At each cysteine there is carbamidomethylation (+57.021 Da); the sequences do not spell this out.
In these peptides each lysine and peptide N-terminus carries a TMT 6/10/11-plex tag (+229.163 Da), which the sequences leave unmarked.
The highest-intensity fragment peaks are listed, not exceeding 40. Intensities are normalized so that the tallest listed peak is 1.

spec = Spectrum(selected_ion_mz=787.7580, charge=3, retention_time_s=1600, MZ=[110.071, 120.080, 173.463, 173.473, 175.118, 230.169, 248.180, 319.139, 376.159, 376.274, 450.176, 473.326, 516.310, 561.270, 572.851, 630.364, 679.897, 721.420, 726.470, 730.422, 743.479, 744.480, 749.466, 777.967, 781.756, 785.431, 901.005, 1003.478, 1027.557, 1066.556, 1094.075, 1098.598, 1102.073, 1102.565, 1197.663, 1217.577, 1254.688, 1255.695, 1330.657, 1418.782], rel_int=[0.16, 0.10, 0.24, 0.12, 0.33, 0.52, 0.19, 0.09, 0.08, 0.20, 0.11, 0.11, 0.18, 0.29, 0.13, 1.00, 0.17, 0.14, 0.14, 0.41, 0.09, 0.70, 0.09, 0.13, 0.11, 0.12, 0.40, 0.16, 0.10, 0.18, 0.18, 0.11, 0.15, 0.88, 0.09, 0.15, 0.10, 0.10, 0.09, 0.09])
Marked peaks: y1 = 175.118, y3 = 450.176, y8 = 1003.478, y10 = 1217.577, y11 = 1330.657, y13++ = 901.005, b3 = 561.270, b5++ = 516.310, b6++ = 572.851, b7++ = 630.364, b8++ = 679.897, b9++ = 730.422, b15++ = 1094.075, b9-H2O++ = 721.420, b14-H2O++ = 1027.557, precursor-H2O+++ = 781.756, cleaved tag = 230.169
Interpretation: SEDLKIDVTLPIECDR [99%]
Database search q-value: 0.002 | Specificity: one end was not made by the enzyme | Order not fixed by the main ion series: S1-D3, L4-K5, L10-E13, C14-D15

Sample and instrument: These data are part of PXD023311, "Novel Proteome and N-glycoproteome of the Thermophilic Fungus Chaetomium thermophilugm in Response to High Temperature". The sample was obtained from Thermochaetoides thermophila. Sample details: strain: CGMCC 3.17990; material: mycelium; medium: CCM medium; time: 3 days growth; temperature: 30, 50 and 55 °C mixed in one TMT set; fraction: 11. Digestion of the proteins employed trypsin. Instrument used: Q Exactive Plus. Fragmentation used: HCD.